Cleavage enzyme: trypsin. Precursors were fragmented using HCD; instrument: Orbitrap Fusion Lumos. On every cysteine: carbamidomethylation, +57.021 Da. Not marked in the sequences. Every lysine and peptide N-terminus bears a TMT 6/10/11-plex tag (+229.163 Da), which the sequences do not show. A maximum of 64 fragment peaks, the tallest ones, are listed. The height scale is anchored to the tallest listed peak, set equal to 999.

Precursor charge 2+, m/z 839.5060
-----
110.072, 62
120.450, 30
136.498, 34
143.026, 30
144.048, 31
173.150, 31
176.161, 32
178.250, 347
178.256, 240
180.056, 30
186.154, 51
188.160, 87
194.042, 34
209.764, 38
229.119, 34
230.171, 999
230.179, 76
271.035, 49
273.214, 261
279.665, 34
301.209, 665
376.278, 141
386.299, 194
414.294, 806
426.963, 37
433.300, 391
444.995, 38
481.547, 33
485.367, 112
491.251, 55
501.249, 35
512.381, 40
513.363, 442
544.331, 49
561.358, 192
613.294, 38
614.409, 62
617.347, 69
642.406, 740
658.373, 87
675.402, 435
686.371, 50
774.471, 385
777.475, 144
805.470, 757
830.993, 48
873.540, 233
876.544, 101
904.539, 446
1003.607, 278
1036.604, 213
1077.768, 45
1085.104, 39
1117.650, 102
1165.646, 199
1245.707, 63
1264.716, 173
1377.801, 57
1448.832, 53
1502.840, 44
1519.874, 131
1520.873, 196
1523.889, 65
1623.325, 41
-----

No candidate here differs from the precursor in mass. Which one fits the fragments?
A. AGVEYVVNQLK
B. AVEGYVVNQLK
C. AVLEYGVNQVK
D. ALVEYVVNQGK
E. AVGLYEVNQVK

Choice D, ALVEYVVNQGK. Matched fragment ions of the b and y series: 3 for A, 3 for B, 9 for C, 19 for D and 3 for E.

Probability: 0.99
Peak labels: 376.278 y1 +K, 433.300 y2 +G, 561.358 y3 +Q, 675.402 y4 +N, 774.471 y5 +V, 873.540 y6 +V, 1036.604 y7 +Y, 1165.646 y8 +E, 1264.716 y9 +V, 1377.801 y10 +L, 301.209 b1 +A, 414.294 b2 +L, 513.363 b3 +V, 642.406 b4 +E, 805.470 b5 +Y, 904.539 b6 +V, 1003.607 b7 +V, 1117.650 b8 +N, 1245.707 b9 +Q, 544.331 y3-NH3, 658.373 y4-NH3, 273.214 a1, 386.299 a2, 485.367 a3, 614.409 a4, 777.475 a5, 876.544 a6, 830.993 prec-NH3++, 229.119 internal VE, 491.251 internal VEYV, 230.171 tag ion